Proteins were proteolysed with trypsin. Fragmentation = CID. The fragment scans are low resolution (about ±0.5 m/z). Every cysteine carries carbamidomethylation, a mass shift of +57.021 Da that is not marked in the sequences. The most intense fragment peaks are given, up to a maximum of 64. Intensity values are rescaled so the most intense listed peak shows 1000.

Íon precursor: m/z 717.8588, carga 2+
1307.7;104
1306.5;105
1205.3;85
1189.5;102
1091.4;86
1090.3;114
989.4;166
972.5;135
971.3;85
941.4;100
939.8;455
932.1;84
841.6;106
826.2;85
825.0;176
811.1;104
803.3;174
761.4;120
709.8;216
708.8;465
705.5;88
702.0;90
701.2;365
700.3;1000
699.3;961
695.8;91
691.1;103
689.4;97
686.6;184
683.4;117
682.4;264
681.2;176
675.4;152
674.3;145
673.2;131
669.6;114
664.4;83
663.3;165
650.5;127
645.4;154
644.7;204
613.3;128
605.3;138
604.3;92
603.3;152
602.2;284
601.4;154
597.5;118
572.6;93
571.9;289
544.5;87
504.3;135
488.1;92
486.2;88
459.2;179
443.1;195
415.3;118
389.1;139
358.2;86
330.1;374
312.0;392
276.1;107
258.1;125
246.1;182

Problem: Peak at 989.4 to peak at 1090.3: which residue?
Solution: Gap: 100.9 | Match: threonine (T) | Residue mass: 101.0

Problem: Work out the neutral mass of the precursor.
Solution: First m/z − 1.00728, then × 2: 1433.703 Da.

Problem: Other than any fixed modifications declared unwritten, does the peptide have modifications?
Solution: No, none.

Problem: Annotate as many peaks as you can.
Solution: y2 at 246.1 | y4 at 488.1 | y6 at 674.3 | y7 at 803.3 | y9 at 989.4 | y10 at 1090.3 | y11 at 1205.3 | y12 at 1306.5 | b7 at 761.4 | b11 at 1189.5 | y3-NH3 at 358.2 | y9-NH3 at 972.5 | b5-NH3 at 486.2 | precursor-H2O^2+ at 708.8 | y10 isotope at 1091.4 | y12 isotope at 1307.7

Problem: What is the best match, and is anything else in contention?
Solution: KTDTGEESVLEAR
Estimated confidence: high
Close rivals: none found

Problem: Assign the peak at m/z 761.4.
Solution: The signal at m/z 761.4 corresponds to b7, namely the first 7 residues (KTDTGEE), charge 1+.

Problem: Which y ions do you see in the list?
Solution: y2, y4, y6, y7, y9, y10, y11 and y12.

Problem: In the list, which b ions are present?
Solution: b7 and b11.